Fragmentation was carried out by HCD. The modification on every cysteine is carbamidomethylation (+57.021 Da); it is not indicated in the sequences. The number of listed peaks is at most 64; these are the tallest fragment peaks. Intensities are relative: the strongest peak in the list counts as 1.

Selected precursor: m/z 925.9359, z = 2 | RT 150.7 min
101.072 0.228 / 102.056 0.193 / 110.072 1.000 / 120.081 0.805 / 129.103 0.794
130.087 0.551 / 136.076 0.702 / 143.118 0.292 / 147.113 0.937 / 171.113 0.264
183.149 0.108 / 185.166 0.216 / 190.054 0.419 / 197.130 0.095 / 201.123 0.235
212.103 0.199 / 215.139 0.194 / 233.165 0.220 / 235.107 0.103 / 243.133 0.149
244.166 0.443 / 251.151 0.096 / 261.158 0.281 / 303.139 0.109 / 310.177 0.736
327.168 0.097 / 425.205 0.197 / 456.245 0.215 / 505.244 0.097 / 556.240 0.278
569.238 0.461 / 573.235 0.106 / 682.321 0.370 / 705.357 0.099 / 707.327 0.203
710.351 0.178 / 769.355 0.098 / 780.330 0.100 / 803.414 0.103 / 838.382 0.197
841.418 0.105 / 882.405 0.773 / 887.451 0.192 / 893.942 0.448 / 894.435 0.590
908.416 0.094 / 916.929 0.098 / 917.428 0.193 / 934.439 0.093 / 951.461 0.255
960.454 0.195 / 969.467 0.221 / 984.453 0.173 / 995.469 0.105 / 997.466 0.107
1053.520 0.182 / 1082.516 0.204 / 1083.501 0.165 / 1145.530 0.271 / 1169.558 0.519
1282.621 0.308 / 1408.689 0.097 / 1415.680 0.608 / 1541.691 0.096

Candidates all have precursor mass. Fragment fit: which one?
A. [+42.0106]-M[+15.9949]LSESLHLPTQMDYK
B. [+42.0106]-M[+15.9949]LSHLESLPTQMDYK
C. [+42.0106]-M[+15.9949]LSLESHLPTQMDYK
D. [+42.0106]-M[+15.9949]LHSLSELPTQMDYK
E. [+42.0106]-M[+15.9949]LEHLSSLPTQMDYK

E, sequence [+42.0106]-M[+15.9949]LEHLSSLPTQMDYK.

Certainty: very strong, 99%
Peak labels:
| m/z | ion |
|---|---|
| 101.07 | immonium Q |
| 102.06 | immonium E |
| 110.07 | immonium H |
| 129.10 | y1-H2O |
| 130.09 | y1-NH3 |
| 136.08 | immonium Y |
| 147.11 | y1 |
| 190.05 | b1 |
| 201.12 | internal LS |
| 215.14 | internal LE-CO |
| 243.13 | internal LE |
| 251.15 | internal HL |
| 303.14 | b2 |
| 310.18 | y2 |
| 327.17 | internal PTQ |
| 425.21 | y3 |
| 505.24 | b4-CH4SO |
| 556.24 | y4 |
| 569.24 | b4 |
| 573.24 | internal PTQMD |
| 682.32 | b5 |
| 705.36 | b6-CH4SO |
| 710.35 | y12 2+ |
| 769.36 | b6 |
| 838.38 | b7-H2O |
| 882.41 | y7 |
| 893.94 | prec-CH4SO 2+ |
| 916.93 | prec-H2O 2+ |
| 917.43 | prec-NH3 2+ |
| 951.46 | b8-H2O |
| 969.47 | b8 |
| 995.47 | y8 |
| 1082.52 | y9 |
| 1169.56 | y10 |
| 1282.62 | y11 |
| 1541.69 | b13 |